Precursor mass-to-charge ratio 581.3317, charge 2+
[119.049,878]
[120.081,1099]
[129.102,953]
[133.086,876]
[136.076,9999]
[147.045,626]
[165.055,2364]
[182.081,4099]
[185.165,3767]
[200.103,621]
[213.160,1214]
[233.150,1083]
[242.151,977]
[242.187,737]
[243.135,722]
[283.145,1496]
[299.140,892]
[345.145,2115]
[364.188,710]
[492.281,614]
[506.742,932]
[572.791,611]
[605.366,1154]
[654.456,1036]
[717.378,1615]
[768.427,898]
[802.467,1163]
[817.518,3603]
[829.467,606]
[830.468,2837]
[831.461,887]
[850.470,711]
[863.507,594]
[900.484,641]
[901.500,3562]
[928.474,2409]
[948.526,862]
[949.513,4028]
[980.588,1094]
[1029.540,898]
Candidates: {"VILKSIYYY": "99%"}
Mods: none
Chemical formula: C59H88N10O14
Precursor mass error: +0.6 ppm
Matched intensity: 50%
Backbone bonds with an ion: 4 of 8
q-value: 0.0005
Protein match: Nucleosome assembly protein 1-like 3 (NAP1L3, Q99457)
Residues: 476-484
Taxon: Homo sapiens
Order not shown by the fragments: V1-I2, L3-I6
Assigned peaks: y1 (182.081) | y2 (345.145) | y7 (949.513) | b2 (213.160) | b6 (654.456) | b7 (817.518) | b8 (980.588) | a2 (185.165) | internal-LK (242.187) | internal-SIY (364.188) | internal-KSIY (492.281) | imm(Y) (136.076)

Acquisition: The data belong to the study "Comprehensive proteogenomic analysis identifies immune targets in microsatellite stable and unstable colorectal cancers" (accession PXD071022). Sample: Homo sapiens. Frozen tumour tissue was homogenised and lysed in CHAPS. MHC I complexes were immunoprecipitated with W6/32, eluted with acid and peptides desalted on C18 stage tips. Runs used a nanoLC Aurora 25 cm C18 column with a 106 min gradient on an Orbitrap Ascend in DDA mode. Experimental condition: material: primary tumor tissue (colon); clinical group: gastrointestinal stromal tumor; extract: HLA class I peptides (W6/32 immunoprecipitation). Was there a digestion step? No, the peptides were measured without protease treatment. Measured on Orbitrap Ascend.